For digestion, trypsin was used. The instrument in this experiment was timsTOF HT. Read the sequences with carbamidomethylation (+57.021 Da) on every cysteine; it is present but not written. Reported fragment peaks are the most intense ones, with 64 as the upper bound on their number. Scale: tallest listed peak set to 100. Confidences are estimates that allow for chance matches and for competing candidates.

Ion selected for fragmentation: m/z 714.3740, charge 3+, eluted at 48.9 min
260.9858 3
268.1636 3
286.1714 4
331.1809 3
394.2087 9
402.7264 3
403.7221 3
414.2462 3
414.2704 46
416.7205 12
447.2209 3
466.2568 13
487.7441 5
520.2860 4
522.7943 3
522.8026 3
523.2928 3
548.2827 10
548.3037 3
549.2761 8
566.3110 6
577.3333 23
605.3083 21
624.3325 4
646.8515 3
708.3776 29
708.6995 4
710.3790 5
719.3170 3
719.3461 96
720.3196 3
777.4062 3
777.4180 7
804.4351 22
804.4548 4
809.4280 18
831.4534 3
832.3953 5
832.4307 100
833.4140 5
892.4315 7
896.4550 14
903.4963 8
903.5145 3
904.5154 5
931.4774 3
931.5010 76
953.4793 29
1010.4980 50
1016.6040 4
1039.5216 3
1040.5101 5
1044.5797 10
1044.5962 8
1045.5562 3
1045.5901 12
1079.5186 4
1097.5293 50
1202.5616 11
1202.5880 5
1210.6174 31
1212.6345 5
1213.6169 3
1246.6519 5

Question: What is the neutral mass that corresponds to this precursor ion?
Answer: 2140.100 Da; that is (m/z − 1.00728) times 3.

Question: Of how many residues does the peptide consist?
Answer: It has 20 residues.

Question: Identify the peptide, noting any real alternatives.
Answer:
1) RDLYGNIVLSGGSTMYPGLK (confident, 99%)

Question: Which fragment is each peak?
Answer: 414.2704 -> y(4), 577.3333 -> y(5), 708.3776 -> y(6), 809.4280 -> y(7), 896.4550 -> y(8), 953.4793 -> y(9), 1010.4980 -> y(10), 1097.5293 -> y(11), 549.2761 -> y(11)++, 1210.6174 -> y(12), 548.2827 -> b(4), 605.3083 -> b(5), 719.3461 -> b(6), 832.4307 -> b(7), 416.7205 -> b(7)++, 931.5010 -> b(8), 466.2568 -> b(8)++, 1044.5797 -> b(9), 522.7943 -> b(9)++, 566.3110 -> b(10)++, 1079.5186 -> y(11)-H2O, 520.2860 -> a(4), 804.4351 -> a(7), 708.6995 -> parent-NH3+++, 268.1636 -> internal PGL, 523.2928 -> b(9)++ iso1, 1045.5901 -> b(9) iso1

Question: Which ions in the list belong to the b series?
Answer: b4, b5, b6, b7, b8, b9 and b10.